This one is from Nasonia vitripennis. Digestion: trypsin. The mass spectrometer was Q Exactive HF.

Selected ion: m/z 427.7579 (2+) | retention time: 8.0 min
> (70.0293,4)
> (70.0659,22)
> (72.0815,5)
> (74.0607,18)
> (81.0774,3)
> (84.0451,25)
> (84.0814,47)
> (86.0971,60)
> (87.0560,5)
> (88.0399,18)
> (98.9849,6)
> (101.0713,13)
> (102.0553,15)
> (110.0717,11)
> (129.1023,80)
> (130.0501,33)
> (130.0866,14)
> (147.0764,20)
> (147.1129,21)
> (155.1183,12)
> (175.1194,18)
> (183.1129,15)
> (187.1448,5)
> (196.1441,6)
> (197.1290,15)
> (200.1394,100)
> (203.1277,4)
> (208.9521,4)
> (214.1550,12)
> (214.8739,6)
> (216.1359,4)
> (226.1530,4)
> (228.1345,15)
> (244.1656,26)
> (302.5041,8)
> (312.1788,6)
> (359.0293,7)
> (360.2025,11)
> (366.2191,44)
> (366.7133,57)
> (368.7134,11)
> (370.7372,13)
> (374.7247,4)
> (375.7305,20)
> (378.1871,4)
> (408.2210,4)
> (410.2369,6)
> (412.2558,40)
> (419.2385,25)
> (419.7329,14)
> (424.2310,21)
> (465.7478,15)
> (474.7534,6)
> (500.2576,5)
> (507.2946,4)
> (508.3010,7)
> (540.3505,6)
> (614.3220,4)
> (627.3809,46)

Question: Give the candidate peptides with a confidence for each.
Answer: NLSKPAPK 99%

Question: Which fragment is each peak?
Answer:
ion	m/z
imm(P)	70.0659
imm(K-NH3)	84.0814
imm(L/I)	86.0971
a1	87.0560
y1-H2O	129.1023
y1-NH3	130.0866
y1	147.1129
a2	200.1394
y2-H2O	226.1530
b2	228.1345
y2	244.1656
y7^2+	370.7372
y4	412.2558
y5	540.3505
y6	627.3809

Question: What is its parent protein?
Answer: Uncharacterized protein (100677997, A0A7M7IVL4), residues 465 to 472.

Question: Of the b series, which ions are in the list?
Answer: b2.

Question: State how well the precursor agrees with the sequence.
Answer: Compared with the calculated m/z (427.7584), the error amounts to -1.1 ppm.

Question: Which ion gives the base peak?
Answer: At m/z 200.1394 the ion is a2, which denotes the first 2 residues (NL), charge 1+, minus CO.